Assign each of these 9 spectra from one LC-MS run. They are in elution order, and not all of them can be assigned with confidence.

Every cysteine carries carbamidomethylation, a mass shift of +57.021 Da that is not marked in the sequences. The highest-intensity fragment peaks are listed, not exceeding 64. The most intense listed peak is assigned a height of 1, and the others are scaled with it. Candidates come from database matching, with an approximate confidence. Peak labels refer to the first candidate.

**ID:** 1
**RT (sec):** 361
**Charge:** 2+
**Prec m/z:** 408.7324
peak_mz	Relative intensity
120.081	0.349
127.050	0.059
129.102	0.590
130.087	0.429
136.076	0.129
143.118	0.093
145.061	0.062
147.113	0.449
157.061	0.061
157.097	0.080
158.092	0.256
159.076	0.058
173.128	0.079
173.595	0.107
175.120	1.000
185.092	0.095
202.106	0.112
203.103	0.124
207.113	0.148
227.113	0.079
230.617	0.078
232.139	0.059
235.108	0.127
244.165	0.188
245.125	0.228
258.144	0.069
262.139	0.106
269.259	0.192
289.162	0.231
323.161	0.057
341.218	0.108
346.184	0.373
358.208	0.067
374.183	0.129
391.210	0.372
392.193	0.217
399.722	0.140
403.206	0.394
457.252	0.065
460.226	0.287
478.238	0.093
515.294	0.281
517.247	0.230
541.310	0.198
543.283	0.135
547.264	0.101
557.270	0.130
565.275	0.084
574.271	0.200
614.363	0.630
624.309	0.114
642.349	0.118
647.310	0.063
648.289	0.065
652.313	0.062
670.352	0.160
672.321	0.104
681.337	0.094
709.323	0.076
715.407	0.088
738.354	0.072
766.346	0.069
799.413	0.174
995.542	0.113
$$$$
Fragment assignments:
| m/z | ion |
|---|---|
| 147.113 | y1 |
| 244.165 | y2 |
| 515.294 | y4 |
| 614.363 | y5 |
| 715.407 | y6 |
| 358.208 | y6++ |
| 203.103 | b2 |
| 670.352 | b6 |
| 129.102 | y1-H2O |
| 130.087 | y1-NH3 |
| 185.092 | b2-H2O |
Possible identities:
1. TTVDRPK - probable
Formula: C34H61N11O12; Theoretical neutral mass: 815.4501 Da; Precursor error: +0.2 ppm; Order not shown by the fragments: D4-R5

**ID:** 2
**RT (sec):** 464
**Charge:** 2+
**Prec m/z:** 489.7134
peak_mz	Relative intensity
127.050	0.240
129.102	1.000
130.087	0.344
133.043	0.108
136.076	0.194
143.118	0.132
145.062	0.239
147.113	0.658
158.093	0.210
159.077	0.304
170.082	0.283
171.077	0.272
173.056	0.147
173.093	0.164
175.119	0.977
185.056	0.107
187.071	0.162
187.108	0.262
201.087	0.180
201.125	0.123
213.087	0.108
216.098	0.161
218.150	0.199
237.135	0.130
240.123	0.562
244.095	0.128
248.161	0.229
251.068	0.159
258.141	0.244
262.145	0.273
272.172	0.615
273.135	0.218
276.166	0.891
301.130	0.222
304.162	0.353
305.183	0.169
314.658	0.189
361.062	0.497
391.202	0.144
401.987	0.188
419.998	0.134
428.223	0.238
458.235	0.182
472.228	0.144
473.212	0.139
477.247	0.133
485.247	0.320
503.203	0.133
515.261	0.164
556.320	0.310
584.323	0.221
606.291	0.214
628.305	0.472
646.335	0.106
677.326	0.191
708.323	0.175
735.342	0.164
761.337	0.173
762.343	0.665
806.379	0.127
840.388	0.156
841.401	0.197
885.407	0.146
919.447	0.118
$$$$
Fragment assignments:
| m/z | ion |
|---|---|
| 147.113 | y1 |
| 477.247 | y4 |
| 606.291 | y5 |
| 735.342 | y6 |
| 806.379 | y7 |
| 173.056 | b2 |
| 244.095 | b3 |
| 129.102 | y1-H2O |
| 130.087 | y1-NH3 |
| 258.141 | y2-NH3 |
| 145.062 | a2 |
| 216.098 | a3 |
Possible identities:
1. GDAEEMAQK - secure
Formula: C38H63N11O17S; Theoretical neutral mass: 977.4124 Da; Precursor error: -0.2 ppm; Order not shown by the fragments: G1-D2, M6-Q8

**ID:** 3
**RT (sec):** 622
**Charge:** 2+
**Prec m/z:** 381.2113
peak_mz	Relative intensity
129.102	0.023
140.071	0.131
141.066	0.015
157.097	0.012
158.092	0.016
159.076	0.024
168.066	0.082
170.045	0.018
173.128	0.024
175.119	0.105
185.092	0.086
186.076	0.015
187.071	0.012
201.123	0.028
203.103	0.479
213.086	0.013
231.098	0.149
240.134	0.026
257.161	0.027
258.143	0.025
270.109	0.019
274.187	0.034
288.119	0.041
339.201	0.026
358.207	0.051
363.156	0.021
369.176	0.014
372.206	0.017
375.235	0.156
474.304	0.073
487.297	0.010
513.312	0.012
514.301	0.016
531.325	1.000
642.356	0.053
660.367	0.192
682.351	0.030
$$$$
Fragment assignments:
| m/z | ion |
|---|---|
| 175.119 | y1 |
| 274.187 | y2 |
| 375.235 | y3 |
| 474.304 | y4 |
| 531.325 | y5 |
| 660.367 | y6 |
| 231.098 | b2 |
| 288.119 | b3 |
| 158.092 | y1-NH3 |
| 257.161 | y2-NH3 |
| 358.207 | y3-NH3 |
| 513.312 | y5-H2O |
| 514.301 | y5-NH3 |
| 642.356 | y6-H2O |
| 213.086 | b2-H2O |
| 270.109 | b3-H2O |
| 369.176 | b4-H2O |
| 203.103 | a2 |
| 372.206 | p-H2O++ |
| 129.102 | int(GV-CO) |
| 157.097 | int(GV) |
| 159.076 | int(EG-CO) |
| 173.128 | int(VT-CO) |
| 187.071 | int(EG) |
| 201.123 | int(VT) |
| 240.134 | int(GVT-H2O) |
| 258.143 | int(GVT) |
Possible identities:
1. TEGVTVR - secure
Formula: C31H56N10O12; Theoretical neutral mass: 760.4079 Da; Precursor error: +0.2 ppm; Order not shown by the fragments: none

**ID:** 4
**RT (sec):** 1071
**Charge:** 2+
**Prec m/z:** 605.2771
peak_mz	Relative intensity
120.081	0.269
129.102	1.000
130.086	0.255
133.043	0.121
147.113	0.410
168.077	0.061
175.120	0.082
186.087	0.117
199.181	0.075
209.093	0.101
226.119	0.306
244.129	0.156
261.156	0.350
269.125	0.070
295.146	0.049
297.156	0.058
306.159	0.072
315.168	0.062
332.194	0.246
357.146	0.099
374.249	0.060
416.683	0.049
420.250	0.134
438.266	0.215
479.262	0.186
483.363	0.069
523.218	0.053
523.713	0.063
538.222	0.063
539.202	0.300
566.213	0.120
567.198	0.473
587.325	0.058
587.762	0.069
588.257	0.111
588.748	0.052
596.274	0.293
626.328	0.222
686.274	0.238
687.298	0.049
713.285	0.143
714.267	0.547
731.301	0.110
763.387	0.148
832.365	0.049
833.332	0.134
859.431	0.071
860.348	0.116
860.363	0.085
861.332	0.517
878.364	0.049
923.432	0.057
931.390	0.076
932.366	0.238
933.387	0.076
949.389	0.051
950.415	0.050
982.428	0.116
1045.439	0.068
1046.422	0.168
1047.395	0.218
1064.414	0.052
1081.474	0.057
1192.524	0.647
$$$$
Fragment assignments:
| m/z | ion |
|---|---|
| 147.113 | y1 |
| 261.156 | y2 |
| 332.194 | y3 |
| 479.262 | y4 |
| 626.328 | y5 |
| 763.387 | y6 |
| 923.432 | y7 |
| 1081.474 | y9 |
| 186.087 | b2 |
| 731.301 | b6 |
| 878.364 | b7 |
| 949.389 | b8 |
| 129.102 | y1-H2O |
| 130.086 | y1-NH3 |
| 244.129 | y2-NH3 |
| 315.168 | y3-NH3 |
| 168.077 | b2-H2O |
| 269.125 | b3-H2O |
| 566.213 | b5-H2O |
| 567.198 | b5-NH3 |
| 713.285 | b6-H2O |
| 714.267 | b6-NH3 |
| 357.146 | b6-H2O++ |
| 860.348 | b7-H2O |
| 861.332 | b7-NH3 |
| 931.390 | b8-H2O |
| 932.366 | b8-NH3 |
| 1045.439 | b9-H2O |
| 1046.422 | b9-NH3 |
| 523.218 | b9-H2O++ |
| 523.713 | b9-NH3++ |
| 596.274 | p-H2O++ |
| 295.146 | int(FF) |
| 120.081 | imm. F |
| 133.043 | imm. C(cam) |
Possible identities:
1. QGTCHFFANK - secure
Formula: C53H76N16O15S; Theoretical neutral mass: 1208.5397 Da; Precursor error: -0.0 ppm; Order not shown by the fragments: none

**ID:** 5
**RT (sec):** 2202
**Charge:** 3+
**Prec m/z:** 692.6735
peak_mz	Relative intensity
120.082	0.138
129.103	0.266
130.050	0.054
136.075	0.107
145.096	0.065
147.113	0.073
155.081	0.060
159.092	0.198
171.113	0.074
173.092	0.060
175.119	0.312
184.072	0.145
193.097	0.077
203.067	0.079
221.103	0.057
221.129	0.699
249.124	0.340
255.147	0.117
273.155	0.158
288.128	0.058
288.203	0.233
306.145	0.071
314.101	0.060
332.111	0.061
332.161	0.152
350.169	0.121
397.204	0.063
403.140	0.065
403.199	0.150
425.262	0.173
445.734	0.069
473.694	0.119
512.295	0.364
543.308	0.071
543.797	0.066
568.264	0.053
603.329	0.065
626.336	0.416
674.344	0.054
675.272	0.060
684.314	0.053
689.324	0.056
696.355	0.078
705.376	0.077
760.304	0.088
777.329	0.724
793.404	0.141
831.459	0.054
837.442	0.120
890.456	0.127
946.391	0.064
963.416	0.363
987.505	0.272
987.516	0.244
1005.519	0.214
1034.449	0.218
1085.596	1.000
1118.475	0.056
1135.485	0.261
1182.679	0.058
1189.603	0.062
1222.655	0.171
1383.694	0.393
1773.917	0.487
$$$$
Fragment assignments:
| m/z | ion |
|---|---|
| 147.113 | y1 |
| 696.355 | y6 |
| 793.404 | y7 |
| 397.204 | y7++ |
| 890.456 | y8 |
| 445.734 | y8++ |
| 987.505 | y9 |
| 1189.603 | y11 |
| 837.442 | y16++ |
| 130.050 | b1 |
| 332.111 | b3 |
| 403.140 | b4 |
| 129.103 | y1-H2O |
| 314.101 | b3-H2O |
Possible identities:
1. (ac)-SSDASQGVITTPPPPSMPHK - probable
Formula: C89H142N24O31S; Theoretical neutral mass: 2074.9994 Da; Precursor error: -0.3 ppm; Order not shown by the fragments: S2-D3, S5-I9, P15-H19

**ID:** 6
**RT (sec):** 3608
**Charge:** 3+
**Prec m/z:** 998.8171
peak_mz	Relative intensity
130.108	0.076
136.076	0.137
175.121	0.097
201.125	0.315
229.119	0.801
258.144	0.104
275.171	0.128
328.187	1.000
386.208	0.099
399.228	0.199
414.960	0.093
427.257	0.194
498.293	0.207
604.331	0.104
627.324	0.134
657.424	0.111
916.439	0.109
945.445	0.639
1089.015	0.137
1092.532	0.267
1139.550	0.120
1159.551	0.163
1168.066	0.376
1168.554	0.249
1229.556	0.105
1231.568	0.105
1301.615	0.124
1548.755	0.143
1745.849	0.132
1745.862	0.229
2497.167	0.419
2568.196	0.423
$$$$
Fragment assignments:
| m/z | ion |
|---|---|
| 275.171 | y2 |
| 604.331 | y5 |
| 945.445 | y8 |
| 1092.532 | y9 |
| 1229.556 | y10 |
| 1548.755 | y13 |
| 916.439 | y16++ |
| 2497.167 | y22 |
| 2568.196 | y23 |
| 229.119 | b2 |
| 328.187 | b3 |
| 427.257 | b4 |
| 498.293 | b5 |
| 258.144 | y2-NH3 |
| 386.208 | y3-H2O |
| 201.125 | a2 |
| 136.076 | imm. Y |
Possible identities:
1. DLVVAYGTTENSPVTFAHFPEDTVEQK - probable
Formula: C134H200N32O46; Theoretical neutral mass: 2993.4294 Da; Precursor error: +0.0 ppm; Order not shown by the fragments: D1-L2, Y6-N11, S12-V14, T15-A17, P20-D22, T23-E25, Q26-K27

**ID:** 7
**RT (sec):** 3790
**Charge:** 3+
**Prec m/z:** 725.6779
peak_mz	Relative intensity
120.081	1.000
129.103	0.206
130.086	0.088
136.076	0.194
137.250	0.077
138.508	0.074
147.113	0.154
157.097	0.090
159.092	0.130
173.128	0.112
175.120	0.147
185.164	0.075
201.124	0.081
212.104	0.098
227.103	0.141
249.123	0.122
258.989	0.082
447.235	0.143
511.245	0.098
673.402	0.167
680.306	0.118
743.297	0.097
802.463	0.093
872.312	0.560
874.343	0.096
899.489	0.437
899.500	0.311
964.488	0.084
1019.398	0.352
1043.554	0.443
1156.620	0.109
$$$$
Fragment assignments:
| m/z | ion |
|---|---|
| 147.113 | y1 |
| 447.235 | y3 |
| 673.402 | y5 |
| 899.500 | y7 |
| 1043.554 | y9 |
| 1156.620 | y10 |
| 872.312 | b7 |
| 1019.398 | b8 |
| 129.103 | y1-H2O |
| 130.086 | y1-NH3 |
| 227.103 | int(PE) |
| 120.081 | imm. F |
| 159.092 | imm. W |
Possible identities:
1. DPQNCQEFLGSPELINWK - probable
Formula: C96H143N25O31S; Theoretical neutral mass: 2174.0103 Da; Precursor error: +0.7 ppm; Order not shown by the fragments: D1-E7, G10-S11, P12-E13, N16-W17

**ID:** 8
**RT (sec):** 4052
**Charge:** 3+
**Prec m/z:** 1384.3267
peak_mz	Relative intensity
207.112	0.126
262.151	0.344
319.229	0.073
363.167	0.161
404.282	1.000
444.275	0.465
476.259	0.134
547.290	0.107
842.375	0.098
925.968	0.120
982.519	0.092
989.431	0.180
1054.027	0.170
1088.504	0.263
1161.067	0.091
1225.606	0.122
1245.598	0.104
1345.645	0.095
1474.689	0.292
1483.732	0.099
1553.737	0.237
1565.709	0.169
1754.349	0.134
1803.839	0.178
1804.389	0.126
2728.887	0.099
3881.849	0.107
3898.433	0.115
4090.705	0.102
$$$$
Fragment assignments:
| m/z | ion |
|---|---|
| 262.151 | y2 |
| 842.375 | y7 |
| 989.431 | y8 |
| 1088.504 | y9 |
| 1345.645 | y12 |
| 1474.689 | y13 |
| 363.167 | b3 |
| 476.259 | b4 |
| 547.290 | b5 |
| 1553.737 | b13 |
| 207.112 | a2 |
Possible identities:
1. SFQLAVETFHQQHPQVIDVDEVEETGVVFSYNTDSR - probable
Formula: C183H272N48O63; Theoretical neutral mass: 4149.9556 Da; Precursor error: +0.6 ppm; Order not shown by the fragments: S1-Q3, V6-H13, P14-E23, T25-V27, S30-D34, S35-R36

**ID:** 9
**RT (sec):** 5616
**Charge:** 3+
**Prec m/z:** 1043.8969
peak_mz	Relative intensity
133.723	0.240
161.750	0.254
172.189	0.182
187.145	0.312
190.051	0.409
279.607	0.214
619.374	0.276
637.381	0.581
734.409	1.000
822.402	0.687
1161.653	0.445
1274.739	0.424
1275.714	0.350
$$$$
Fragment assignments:
| m/z | ion |
|---|---|
| 734.409 | y6 |
| 1161.653 | y10 |
| 1274.739 | y11 |
| 822.402 | b15++ |
| 187.145 | a2 |
Possible identities:
1. TLGQAEALDKICEVDLVISLNIPFETLK - uncertain

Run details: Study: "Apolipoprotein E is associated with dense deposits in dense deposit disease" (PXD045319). The analysed material came from Homo sapiens. FFPE kidney sections; glomeruli laser-microdissected, heat-extracted in Tris/zwittergent, reduced (TCEP), alkylated, trypsin/LysC digested; nanoLC C18 80-min gradient, DDA on Orbitrap Exploris 480 or Q Exactive HF. Recorded for this sample: material: laser-microdissected glomeruli (FFPE kidney biopsy). Enzyme: trypsin.